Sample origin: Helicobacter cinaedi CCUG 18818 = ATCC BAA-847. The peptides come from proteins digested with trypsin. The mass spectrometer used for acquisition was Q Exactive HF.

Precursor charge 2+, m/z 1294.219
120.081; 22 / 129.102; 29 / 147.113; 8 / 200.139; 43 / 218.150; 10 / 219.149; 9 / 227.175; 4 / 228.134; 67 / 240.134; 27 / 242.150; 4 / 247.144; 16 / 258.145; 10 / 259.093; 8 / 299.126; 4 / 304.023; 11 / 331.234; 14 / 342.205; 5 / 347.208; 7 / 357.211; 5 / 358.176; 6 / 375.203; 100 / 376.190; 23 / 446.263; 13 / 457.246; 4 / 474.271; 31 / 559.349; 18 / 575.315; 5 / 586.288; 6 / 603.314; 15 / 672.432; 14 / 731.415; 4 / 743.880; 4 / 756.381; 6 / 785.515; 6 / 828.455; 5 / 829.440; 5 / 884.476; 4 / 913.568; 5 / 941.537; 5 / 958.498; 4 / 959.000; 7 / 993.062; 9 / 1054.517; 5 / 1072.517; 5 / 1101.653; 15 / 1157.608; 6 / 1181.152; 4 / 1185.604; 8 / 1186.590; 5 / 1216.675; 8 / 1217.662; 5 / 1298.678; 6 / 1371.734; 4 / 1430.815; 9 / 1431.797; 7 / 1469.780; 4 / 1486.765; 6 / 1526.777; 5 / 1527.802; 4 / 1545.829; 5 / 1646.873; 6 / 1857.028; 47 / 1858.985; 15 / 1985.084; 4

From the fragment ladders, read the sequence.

With a charge of 2+, the precursor at m/z 1294.219 amounts to 2586.423 Da as a neutral molecule.

y series | from C-terminus | start H2O + H+ (19.018):
y1 147.113: +128.095 = K
y2 218.150: +71.037 = A
y3 331.234: +113.084 = L/I
y4 446.263: +115.029 = D
y5 559.349: +113.086 = L/I
y6 672.432: +113.083 = L/I
y7 785.515: +113.083 = L/I
y8 913.568: +128.053 = Q
y10 1101.653: +188.085 = a gap (could be S + T, in either order)
y11 1216.675: +115.022 = D
y13 1430.815: +214.140 = a gap (could be L/I + T, in either order)
y14 1545.829: +115.014 = D
y15 1646.873: +101.044 = T
y17 1857.028: +210.155 = a gap (could be L/I + P, in either order)
Whole peptide (MH+) minus the last y ion: 730.40 = an unassigned stretch

For the b series, read from the N-terminus and start from a proton (1.007):
b2 228.134: +227.127 = a gap (could be A + R, or L/I + N, or Q + V, in either order)
b3 375.203: +147.069 = F
b4 474.271: +99.068 = V
b5 603.314: +129.043 = E
b6 731.415: +128.101 = K
b7 828.455: +97.040 = P
b8 941.537: +113.082 = L/I
b10 1157.608: +216.071 = a gap (could be D + T, or E + S, in either order)
b12 1371.734: +214.126 = a gap (could be L/I + T, in either order)
b13 1486.765: +115.031 = D

Result: [227.127 Da]FVEKPLTD[214.126 Da]D[188.085 Da]QLLLDLAK, incomplete where a mass is shown. Leu and Ile weigh the same, so both are written L.

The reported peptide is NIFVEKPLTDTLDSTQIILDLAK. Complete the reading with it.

NI weighs 227.127, for the gap of 227.127.
TL weighs 214.132, for the gap of 214.126.
ST weighs 188.080, for the gap of 188.085.
Whole peptide: calculated 2586.416 Da, measured 2586.423.

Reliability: 99%
Assignments:
m/z 120.081: Imm-F
m/z 129.102: y1-H2O
m/z 147.113: y1
m/z 200.139: a2
m/z 218.150: y2
m/z 219.149: int(FV-CO)
m/z 227.175: int(II)
m/z 228.134: b2
m/z 240.134: int(EK-H2O)
m/z 242.150: int(QI)
m/z 247.144: int(FV)
m/z 258.145: int(EK)
m/z 331.234: y3
m/z 342.205: int(ILD)
m/z 347.208: a3
m/z 357.211: int(VEK)
m/z 358.176: b3-NH3
m/z 375.203: b3
m/z 446.263: y4
m/z 457.246: b4-NH3
m/z 474.271: b4
m/z 559.349: y5
m/z 575.315: a5
m/z 586.288: b5-NH3
m/z 603.314: b5
m/z 672.432: y6
m/z 731.415: b6
m/z 743.880: b13^2+
m/z 785.515: y7
m/z 828.455: b7
m/z 913.568: y8
m/z 941.537: b8
m/z 958.498: b17^2+
m/z 959.000: b17^2+ iso1
m/z 993.062: y18^2+
m/z 1101.653: y10
m/z 1157.608: b10
m/z 1216.675: y11
m/z 1371.734: b12
m/z 1430.815: y13
m/z 1469.780: b13-NH3
m/z 1486.765: b13
m/z 1527.802: y14-H2O
m/z 1545.829: y14
m/z 1646.873: y15
m/z 1857.028: y17
m/z 1985.084: y18